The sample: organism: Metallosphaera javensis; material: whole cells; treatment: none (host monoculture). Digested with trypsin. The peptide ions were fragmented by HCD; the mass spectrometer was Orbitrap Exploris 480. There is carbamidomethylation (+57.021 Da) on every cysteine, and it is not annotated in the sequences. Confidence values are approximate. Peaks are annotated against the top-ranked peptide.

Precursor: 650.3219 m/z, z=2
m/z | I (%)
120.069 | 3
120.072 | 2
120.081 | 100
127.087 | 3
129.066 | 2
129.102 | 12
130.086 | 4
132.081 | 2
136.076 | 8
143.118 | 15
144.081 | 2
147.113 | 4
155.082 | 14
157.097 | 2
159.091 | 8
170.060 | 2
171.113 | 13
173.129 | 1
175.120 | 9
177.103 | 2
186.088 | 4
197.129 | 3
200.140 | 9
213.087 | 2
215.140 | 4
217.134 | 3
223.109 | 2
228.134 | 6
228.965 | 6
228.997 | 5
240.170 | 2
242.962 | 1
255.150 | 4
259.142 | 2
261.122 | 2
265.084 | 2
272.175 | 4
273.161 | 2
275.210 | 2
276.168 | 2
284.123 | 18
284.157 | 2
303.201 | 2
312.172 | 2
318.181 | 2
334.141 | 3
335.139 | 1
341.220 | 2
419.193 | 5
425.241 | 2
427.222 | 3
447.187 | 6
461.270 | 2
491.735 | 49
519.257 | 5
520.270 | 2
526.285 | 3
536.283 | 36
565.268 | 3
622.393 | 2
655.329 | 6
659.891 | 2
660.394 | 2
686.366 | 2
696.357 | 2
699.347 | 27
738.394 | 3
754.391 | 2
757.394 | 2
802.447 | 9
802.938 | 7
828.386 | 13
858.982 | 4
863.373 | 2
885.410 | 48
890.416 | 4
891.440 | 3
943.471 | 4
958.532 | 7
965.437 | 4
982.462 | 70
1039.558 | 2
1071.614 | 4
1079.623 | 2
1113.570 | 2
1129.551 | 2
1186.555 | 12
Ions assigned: y1 +R 175.120, y2 +T 276.168, y4 +PY 536.283, y5 +Y 699.347, y6 +E 828.386, y7 +G 885.410, y8 +P 982.462, y8^2 491.735, y9^2 +F 565.268, y10 +G 1186.555, b2 +IG 171.113, b3 +F 318.181, y2-17 259.142, y4-17 519.257, y8-17 965.437, a2 143.118, internal PG-28 127.087, internal PG 155.082, internal YP 261.122, internal PGE 284.123, internal PGEY 447.187, immonium F 120.081, immonium Y 136.076
Proposed sequence: IGFPGEYPYTR, 99%
Mods: none
Mass error: -0.2 ppm
Share of listed intensity explained: 69%
Cleavages seen: 9 of 10
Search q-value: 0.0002
Precursor neutral mass: 1298.629 Da